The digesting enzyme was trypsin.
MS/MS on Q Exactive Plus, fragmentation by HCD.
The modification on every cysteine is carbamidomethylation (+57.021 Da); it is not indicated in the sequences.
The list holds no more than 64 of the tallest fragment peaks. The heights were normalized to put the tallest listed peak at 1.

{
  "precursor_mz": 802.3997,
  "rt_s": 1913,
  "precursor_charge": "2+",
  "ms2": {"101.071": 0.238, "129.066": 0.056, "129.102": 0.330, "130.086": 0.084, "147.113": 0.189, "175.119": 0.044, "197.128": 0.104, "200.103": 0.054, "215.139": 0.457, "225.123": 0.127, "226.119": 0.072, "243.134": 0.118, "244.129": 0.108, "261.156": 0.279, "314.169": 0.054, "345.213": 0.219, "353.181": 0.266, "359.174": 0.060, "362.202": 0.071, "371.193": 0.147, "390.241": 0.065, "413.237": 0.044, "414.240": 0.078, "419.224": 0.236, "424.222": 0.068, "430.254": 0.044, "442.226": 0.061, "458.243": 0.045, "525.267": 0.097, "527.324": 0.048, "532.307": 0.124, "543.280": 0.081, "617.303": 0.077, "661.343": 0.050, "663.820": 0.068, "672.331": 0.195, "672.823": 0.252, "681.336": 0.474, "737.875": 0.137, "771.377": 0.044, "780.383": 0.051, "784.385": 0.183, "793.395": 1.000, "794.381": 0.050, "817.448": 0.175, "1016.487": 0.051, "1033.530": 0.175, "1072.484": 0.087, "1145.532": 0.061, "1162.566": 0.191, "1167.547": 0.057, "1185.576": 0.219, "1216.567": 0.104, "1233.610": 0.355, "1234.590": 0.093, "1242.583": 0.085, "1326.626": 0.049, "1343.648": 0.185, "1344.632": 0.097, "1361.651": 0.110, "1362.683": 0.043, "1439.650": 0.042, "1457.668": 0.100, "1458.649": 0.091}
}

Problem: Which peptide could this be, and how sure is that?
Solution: EIQAETDRELGTNK
Confidence: 0.99

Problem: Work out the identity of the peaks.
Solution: Imm-Q 101.071, y1-18 129.102, y1-17 130.086, y1 147.113, internal QA 200.103, a2 215.139, b2-18 225.123, b2 243.134, y2-17 244.129, y2 261.156, b3-18 353.181, y3 362.202, b3 371.193, y4 419.224, b4-18 424.222, b4 442.226, y5 532.307, y11^2+ 617.303, y6 661.343, b12-17^2+ 663.820, b6 672.331, y12-17^2+ 672.823, y12^2+ 681.336, y13^2+ 737.875, precursor-18^2+ 793.395, y7 817.448, y9-17 1016.487, y9 1033.530, b9 1072.484, y10-17 1145.532, y10 1162.566, b10-18 1167.547, b10 1185.576, y11-17 1216.567, y11 1233.610, b11 1242.583, b12-17 1326.626, b12 1343.648, y12-17 1344.632, y12 1361.651, b13-18 1439.650, b13 1457.668

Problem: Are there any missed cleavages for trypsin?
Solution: The number of missed sites is 1: after R8.

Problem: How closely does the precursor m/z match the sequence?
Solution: We calculate m/z 802.3997, so the error is -0.1 ppm.